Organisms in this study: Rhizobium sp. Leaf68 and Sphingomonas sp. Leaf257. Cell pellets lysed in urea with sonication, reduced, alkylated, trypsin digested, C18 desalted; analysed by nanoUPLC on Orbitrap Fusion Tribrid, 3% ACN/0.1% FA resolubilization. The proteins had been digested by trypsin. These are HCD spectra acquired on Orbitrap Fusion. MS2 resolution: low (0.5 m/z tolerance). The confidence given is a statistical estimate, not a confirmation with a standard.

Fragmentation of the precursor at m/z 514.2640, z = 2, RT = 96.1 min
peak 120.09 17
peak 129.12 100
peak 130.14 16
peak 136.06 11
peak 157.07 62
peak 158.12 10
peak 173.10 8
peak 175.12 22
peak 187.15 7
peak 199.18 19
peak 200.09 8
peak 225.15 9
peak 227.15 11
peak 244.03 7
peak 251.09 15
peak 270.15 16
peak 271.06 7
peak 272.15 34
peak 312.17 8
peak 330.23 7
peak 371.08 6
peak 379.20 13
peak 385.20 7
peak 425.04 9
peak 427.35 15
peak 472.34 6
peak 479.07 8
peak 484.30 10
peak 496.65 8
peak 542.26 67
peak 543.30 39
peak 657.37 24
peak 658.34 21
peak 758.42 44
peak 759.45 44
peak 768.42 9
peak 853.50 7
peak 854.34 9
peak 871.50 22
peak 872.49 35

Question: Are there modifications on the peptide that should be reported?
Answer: Yes, it has carbamylation on the N-terminus.

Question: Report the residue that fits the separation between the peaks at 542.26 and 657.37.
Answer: Here the gap is 115.11, a match for aspartate (D) with its residue mass of 115.03.

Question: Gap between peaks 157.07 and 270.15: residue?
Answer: Difference 113.08, in line with leucine or isoleucine (L/I) (residue mass 113.08).

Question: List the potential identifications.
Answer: [Carbamyl]-ILTDYGFR - 0.90

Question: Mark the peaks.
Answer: 129.12 (a1), 542.26 (y4), 157.07 (b1), 758.42 (y6), 657.37 (y5), 175.12 (y1), 871.50 (y7), 120.09 (immonium F), 270.15 (b2), 379.20 (y3), 136.06 (immonium Y), 854.34 (y7-NH3)

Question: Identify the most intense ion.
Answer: mz=129.12; ion=a1; description=the first residue (I), charge 1+, minus CO

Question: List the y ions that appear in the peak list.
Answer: y1, y3, y4, y5, y6 and y7.

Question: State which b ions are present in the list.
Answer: b1 and b2.

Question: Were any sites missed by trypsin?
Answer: There are none.